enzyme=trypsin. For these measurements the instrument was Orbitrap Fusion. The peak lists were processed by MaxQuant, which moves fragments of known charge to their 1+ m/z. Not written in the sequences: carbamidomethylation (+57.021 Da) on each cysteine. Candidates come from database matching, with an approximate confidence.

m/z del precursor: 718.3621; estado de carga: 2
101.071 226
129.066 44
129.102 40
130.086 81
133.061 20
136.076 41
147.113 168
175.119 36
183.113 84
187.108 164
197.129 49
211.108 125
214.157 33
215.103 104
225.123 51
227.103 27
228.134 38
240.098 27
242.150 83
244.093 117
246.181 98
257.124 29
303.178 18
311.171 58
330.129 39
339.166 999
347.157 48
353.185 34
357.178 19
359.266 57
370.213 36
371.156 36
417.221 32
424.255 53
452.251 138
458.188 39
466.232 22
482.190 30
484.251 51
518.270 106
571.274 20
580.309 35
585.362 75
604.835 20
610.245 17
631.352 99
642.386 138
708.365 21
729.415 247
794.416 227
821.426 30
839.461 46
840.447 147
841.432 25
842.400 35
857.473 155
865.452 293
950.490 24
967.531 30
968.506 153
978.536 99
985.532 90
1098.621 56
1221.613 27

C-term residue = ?
Residue: arginine (R).

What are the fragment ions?
175.119 y1
303.178 y2
417.221 y3
518.270 y4
631.352 y5
794.416 y6
865.452 y7
978.536 y8
1221.613 y10
215.103 b2
330.129 b3
458.188 b4
571.274 b5
187.108 a2
357.178 int(DQL)
101.071 imm(Q)
136.076 imm(Y)

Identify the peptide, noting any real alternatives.
DVDQLAYLTNQR, probability 99%

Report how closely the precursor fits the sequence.
Calculation gives m/z 718.3624, hence an error of -0.5 ppm.

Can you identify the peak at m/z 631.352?
At m/z 631.352: y5, corresponding to the last 5 residues (LTNQR), charge 1+.